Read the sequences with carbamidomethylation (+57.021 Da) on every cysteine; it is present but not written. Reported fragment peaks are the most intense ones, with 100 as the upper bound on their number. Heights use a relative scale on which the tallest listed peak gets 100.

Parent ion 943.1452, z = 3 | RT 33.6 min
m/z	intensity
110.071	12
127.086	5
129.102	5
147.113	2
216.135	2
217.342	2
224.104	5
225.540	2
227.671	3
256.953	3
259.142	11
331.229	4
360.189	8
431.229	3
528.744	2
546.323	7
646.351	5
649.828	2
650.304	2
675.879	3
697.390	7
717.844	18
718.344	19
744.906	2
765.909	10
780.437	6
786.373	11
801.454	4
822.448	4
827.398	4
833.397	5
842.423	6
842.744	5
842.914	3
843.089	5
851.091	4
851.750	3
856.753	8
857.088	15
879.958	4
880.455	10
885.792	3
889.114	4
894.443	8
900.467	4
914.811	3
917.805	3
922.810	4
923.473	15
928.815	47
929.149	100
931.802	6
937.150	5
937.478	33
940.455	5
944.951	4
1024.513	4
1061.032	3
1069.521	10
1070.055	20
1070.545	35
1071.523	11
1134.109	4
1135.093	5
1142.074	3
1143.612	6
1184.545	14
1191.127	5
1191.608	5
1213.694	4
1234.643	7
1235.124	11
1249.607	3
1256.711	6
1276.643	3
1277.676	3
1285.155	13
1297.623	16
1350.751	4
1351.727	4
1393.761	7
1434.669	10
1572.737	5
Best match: SK(carb)TSNKPLMIIHHLDECPHSQALK
Probability correct: 85%
Next best: none
Mods: carbamylation on K2
Precursor error: -4.6 ppm
Explained intensity: 43%
Backbone bonds with an ion: 16 of 23
Species: Homo sapiens
Order not shown by the fragments: S1-K2, P7-I10, P18-H19, S20-Q21, A22-L23
Fragment matches: 110.071 is immonium H, 129.102 is y1-H2O, 147.113 is y1, 259.142 is b2, 331.229 is y3, 360.189 is b3, 546.323 is y5, 697.390 is b12++, 717.844 is y12++, 718.344 is y12++ isotope, 765.909 is b13++, 780.437 is y7, 786.373 is y13++, 822.448 is b14++, 842.914 is y14++, 879.958 is b15++, 937.150 is precursor-H2O+++, 937.478 is precursor-NH3+++, 940.455 is y8, 1024.513 is b17++, 1061.032 is y18-H2O++, 1069.521 is y9, 1070.055 is y18++, 1134.109 is y19++, 1143.612 is b10, 1184.545 is y10, 1191.127 is y20++, 1234.643 is y21++, 1256.711 is b11, 1276.643 is y22-NH3++, 1285.155 is y22++, 1297.623 is y11, 1393.761 is b12, 1434.669 is y12

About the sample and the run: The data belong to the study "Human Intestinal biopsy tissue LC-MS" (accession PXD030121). Source organism: Homo sapiens. The sample: material: colon biopsy tissue; clinical group: severe ulcerative colitis; treatment: none (no infliximab history). The proteins had been digested by trypsin. Instrument = Orbitrap Exploris 480; fragmentation = HCD.